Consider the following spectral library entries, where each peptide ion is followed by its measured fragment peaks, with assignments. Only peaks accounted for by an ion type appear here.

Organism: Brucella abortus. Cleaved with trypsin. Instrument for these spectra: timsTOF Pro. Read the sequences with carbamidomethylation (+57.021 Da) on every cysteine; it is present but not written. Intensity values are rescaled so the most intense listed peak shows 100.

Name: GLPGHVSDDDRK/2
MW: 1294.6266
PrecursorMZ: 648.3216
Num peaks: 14
292.139 16 int(PGH)
391.206 4 int(PGHV)
418.234 6 y3
514.744 6 y9++
533.271 3 y4
554.270 5 y10-H2O++
561.308 3 b6
639.819 4 p-NH3++
735.326 11 y6
816.388 3 y7-H2O
834.390 3 y7
1028.470 3 y9
1125.529 100 y10
1295.636 75 p
Probability correct: 99%

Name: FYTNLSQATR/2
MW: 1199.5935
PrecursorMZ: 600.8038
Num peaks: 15
276.166 7 y2
283.140 25 a2
311.141 26 b2
347.203 10 y3
475.263 7 y4
518.264 8 y9-H2O++
562.296 81 y5
592.296 35 p-NH3++
611.316 6 a5
639.311 5 b5
675.379 25 y6
789.423 44 y7
872.464 10 y8-H2O
890.469 100 y8
1053.529 7 y9
Probability correct: 99%

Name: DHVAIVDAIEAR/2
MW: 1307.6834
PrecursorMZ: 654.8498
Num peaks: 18
225.099 9 a2
253.093 16 b2
308.172 5 int(HVA)
324.167 4 a3
352.164 15 b3
399.221 6 int(AIVD)
423.204 13 b4
470.262 4 y9-H2O++
479.267 5 y9++
520.285 3 y10-NH3++
536.281 4 b5
559.324 5 y5
645.842 7 p-H2O++
674.347 7 y6
773.417 33 y7
957.542 21 y9
1056.588 17 y10
1308.697 100 p
Probability correct: 99%